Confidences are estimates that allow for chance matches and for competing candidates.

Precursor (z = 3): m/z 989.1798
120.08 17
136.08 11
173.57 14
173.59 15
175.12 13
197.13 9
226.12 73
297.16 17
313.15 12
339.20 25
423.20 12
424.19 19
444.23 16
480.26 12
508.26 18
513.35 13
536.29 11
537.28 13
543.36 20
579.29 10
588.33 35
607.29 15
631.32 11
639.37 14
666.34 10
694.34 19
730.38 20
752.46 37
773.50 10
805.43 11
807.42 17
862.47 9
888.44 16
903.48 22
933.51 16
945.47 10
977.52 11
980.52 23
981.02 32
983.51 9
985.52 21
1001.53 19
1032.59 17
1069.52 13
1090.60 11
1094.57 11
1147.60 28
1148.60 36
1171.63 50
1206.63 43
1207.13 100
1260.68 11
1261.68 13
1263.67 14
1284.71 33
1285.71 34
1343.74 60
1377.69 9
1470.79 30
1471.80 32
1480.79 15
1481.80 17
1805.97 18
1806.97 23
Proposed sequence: QSPQLPQAFYPVEHPVDVAFGDILAAR (0.90)
Modifications: none | Chemical formula: C137H205N35O39 | Calculated mass: 2964.5134 Da | Matched intensity: 46% | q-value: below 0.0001 | Source protein: Peptidyl-glycine alpha-amidating monooxygenase (Pam, P97467) | Organism: Mus musculus | Observed mass: 2964.518 Da | Order taken from the database: Q1-P3, Q4-L5, P6-Y10, P11-V12, P15-V16, F20-D22, I23-A26
What each peak is:
- 120.08: F immonium
- 136.08: Y immonium
- 175.12: y1
- 297.16: internal PQA
- 313.15: b3
- 339.20: internal PQL
- 423.20: b4-H2O
- 424.19: b4-NH3
- 444.23: internal PQAF
- 536.29: b5-H2O
- 537.28: b5-NH3
- 543.36: y5
- 607.29: internal PQAFY
- 805.43: y15^2
- 862.47: y8
- 903.48: y17^2
- 933.51: y9
- 983.51: p-NH3^3
- 1032.59: y10
- 1147.60: y11
- 1148.60: y11 M+1
- 1206.63: y22^2
- 1207.13: y22^2 M+1
- 1343.74: y13
- 1480.79: y14
- 1481.80: y14 M+1
- 1805.97: y17
- 1806.97: y17 M+1

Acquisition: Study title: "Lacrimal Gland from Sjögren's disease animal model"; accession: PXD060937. Origin (species): Mus musculus. Digest: trypsin. The peptide ions were fragmented by HCD; the mass spectrometer was Orbitrap Fusion ETD.